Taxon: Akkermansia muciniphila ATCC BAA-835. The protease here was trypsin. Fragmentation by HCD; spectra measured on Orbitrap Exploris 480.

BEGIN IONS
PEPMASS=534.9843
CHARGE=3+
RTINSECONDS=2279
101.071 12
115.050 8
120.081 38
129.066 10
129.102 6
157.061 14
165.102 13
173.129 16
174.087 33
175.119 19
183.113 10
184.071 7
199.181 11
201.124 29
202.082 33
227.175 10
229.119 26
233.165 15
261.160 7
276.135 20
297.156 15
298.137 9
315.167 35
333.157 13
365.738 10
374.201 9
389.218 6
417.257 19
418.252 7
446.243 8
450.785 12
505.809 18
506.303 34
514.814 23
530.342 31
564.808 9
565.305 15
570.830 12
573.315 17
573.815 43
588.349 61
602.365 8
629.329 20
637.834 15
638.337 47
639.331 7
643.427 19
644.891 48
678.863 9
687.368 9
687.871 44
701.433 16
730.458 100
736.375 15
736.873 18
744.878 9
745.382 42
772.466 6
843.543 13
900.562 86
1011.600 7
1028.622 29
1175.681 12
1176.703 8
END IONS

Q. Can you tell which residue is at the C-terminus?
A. K = lysine.

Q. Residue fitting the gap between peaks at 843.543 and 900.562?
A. For a gap of 57.019, the match is glycine (G), with residue mass 57.021.

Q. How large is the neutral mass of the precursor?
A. (m/z − 1.00728) × 3 = 1601.931 Da.

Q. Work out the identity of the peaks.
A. 101.071 imm Q, 120.081 imm F, 129.102 y1-H2O, 173.129 int. SL-CO, 174.087 a2, 183.113 int. SL-H2O, 184.071 b2-H2O, 199.181 int. LL-CO, 201.124 int. SL, 202.082 b2, 227.175 int. LL, 233.165 int. LF-CO, 261.160 int. LF, 276.135 int. FQ, 297.156 b3-H2O, 298.137 b3-NH3, 315.167 b3, 333.157 int. FQG, 389.218 int. LFQ, 417.257 y3, 446.243 int. LFQG, 450.785 y8(2+), 505.809 y9-H2O(2+), 506.303 y9-NH3(2+), 514.814 y9(2+), 530.342 y4, 588.349 y10(2+), 643.427 y5, 644.891 y11(2+), 701.433 y12(2+), 730.458 y6, 843.543 y7, 900.562 y8, 1011.600 y9-NH3, 1028.622 y9, 1175.681 y10

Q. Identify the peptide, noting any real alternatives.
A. NSLLFQGISLINRK
Reliability: firm

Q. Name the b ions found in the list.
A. b2 and b3.

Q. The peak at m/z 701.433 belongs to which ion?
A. Identity of m/z 701.433: y12(2+) - the last 12 residues (LLFQGISLINRK), charge 2+.